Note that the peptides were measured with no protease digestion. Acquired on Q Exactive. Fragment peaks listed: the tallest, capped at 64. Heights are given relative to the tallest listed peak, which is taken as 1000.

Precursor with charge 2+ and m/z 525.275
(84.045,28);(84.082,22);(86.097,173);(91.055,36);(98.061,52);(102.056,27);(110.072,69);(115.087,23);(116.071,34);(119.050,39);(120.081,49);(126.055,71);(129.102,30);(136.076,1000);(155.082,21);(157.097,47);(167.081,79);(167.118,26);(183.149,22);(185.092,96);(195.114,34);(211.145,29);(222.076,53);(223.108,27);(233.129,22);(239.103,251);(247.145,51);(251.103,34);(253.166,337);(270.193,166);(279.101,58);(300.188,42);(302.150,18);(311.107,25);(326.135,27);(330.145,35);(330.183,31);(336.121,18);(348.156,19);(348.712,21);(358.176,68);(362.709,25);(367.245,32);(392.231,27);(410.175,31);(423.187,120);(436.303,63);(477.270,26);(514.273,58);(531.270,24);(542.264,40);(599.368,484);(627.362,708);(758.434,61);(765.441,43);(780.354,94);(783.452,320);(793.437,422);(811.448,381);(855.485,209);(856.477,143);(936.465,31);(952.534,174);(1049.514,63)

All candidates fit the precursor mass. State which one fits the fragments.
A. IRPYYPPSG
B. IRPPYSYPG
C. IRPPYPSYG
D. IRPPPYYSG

Choice C (IRPPYPSYG).

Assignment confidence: 99%
Ions assigned: immonium Y 136.08 | b_5 627.36 | a_5 599.37 | b_7-H2O 793.44 | b_7 811.45 | b_2-NH3 253.17 | a_7 783.45 | y_2 239.10 | immonium L/I 86.10 | b_2 270.19 | y_4 423.19 | int. PS 185.09 | y_7 780.35 | int. PS-H2O 167.08 | int. PPY 358.18 | int. PS-CO 157.10 | int. PPYPS 542.26 | int. YPS-H2O 330.15 | int. SY 251.10 | int. PP 195.11 | b_3 367.25 | y_8 936.47 | int. SY-CO 223.11 | y_3 326.14 | int. PP-CO 167.12 | b_6++ 362.71 | int. YPS 348.16